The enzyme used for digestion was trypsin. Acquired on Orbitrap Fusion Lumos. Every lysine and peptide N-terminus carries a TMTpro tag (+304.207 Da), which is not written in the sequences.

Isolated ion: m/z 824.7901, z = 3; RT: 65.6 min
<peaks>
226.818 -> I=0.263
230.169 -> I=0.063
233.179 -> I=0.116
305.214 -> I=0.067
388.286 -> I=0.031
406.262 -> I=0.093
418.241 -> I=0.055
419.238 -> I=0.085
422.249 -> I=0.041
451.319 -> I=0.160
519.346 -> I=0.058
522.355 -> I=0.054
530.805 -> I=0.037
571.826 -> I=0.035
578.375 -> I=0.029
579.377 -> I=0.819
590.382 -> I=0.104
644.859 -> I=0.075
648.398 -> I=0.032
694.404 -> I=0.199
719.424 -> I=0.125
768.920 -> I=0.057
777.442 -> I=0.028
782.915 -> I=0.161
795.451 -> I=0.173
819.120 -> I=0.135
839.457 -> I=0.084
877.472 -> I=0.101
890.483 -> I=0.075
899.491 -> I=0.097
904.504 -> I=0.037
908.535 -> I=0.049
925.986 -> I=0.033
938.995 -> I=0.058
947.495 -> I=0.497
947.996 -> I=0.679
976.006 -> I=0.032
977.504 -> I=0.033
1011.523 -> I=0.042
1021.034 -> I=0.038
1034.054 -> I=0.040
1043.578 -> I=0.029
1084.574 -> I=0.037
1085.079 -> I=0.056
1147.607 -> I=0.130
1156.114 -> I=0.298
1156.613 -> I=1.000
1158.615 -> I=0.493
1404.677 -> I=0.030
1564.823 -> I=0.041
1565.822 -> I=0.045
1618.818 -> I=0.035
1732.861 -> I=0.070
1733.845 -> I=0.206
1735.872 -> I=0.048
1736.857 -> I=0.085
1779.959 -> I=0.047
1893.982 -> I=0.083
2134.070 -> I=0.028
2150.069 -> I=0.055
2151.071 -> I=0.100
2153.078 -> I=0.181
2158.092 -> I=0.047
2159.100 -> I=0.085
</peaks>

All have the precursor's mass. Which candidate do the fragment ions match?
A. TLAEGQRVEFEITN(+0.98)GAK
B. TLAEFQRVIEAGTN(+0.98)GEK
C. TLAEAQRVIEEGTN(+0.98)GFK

Option A: TLAEGQRVEFEITN(+0.98)GAK. Count the b and y ions that match: 23 for A, 9 for B and 9 for C.

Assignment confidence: confident, 99%
Fragment annotation: 305.21: intact tag, 406.26: b1, 451.32: y1, 519.35: b2, 522.36: y2, 530.81: b7^2, 571.83: b8-NH3^2, 579.38: y3, 590.38: b3, 644.86: b9^2, 694.40: y4, 719.42: b4, 777.44: y5-H2O, 782.92: b11^2, 795.45: y5, 819.12: p-NH3^3, 839.46: b12^2, 877.47: y13^2, 904.50: b6, 908.54: y6, 947.50: b14^2, 948.00: b14^2 M+1, 976.01: b15^2, 977.50: y15^2, 1011.52: b16^2, 1034.05: y16^2, 1043.58: b7-NH3, 1564.82: b11, 1565.82: b11 M+1, 1893.98: b14